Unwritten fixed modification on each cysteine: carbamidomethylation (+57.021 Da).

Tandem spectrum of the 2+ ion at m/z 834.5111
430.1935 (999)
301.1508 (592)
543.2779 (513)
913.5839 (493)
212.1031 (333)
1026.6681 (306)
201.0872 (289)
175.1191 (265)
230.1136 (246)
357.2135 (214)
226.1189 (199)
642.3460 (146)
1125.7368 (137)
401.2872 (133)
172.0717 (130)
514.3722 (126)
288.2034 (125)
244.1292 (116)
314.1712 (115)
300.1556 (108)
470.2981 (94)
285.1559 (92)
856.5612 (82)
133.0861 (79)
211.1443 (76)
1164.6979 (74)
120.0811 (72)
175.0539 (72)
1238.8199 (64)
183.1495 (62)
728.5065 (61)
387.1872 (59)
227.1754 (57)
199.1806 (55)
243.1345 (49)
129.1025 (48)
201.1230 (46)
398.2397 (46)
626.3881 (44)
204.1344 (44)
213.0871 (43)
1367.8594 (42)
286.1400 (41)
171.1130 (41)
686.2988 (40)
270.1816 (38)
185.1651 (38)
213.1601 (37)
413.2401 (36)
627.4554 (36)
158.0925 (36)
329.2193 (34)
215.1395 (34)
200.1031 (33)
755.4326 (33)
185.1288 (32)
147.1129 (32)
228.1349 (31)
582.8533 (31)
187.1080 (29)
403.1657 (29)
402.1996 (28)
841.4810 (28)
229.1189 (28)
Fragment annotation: y_1 (175.1191); y_2 (288.2034); y_3 (401.2872); y_4 (514.3722); y_5 (627.4554); y_6 (728.5065); y_7 (856.5612); y_8 (913.5839); y_9 (1026.6681); y_10 (1125.7368); y_11 (1238.8199); y_12 (1367.8594); b_2 (230.1136); b_3 (301.1508); b_4 (430.1935); b_5 (543.2779); b_6 (642.3460); b_7 (755.4326); y_1-17 (158.0925); b_2-18 (212.1031); a_4 (402.1996); int VA (171.1130); int LV-28 (185.1651); int LL-28 (199.1806); int AE (201.0872); int LV (213.1601); int TL (215.1395); int LL (227.1754); int EL (243.1345); int VLG (270.1816); int VAE (300.1556); int AEL (314.1712); int VLGQ (398.2397); int VAEL (413.2401)
Top candidate: [+43.0058]-SVAELVLGQTLLLLR (prob. 90%)
Modifications: carbamylation on the N-terminus
Elemental formula: C75H134N20O22
Calculated monoisotopic mass: 1666.9982 Da
Precursor error: +5.7 ppm
Intensity explained: 75%
Bond coverage: 13 of 14
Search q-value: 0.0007
Measured neutral mass: 1667.008 Da

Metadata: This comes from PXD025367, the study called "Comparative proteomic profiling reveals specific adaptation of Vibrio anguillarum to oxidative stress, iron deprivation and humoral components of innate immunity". Organism(s): Vibrio anguillarum. Digested with trypsin. MS2 spectra: HCD, acquired on Q Exactive.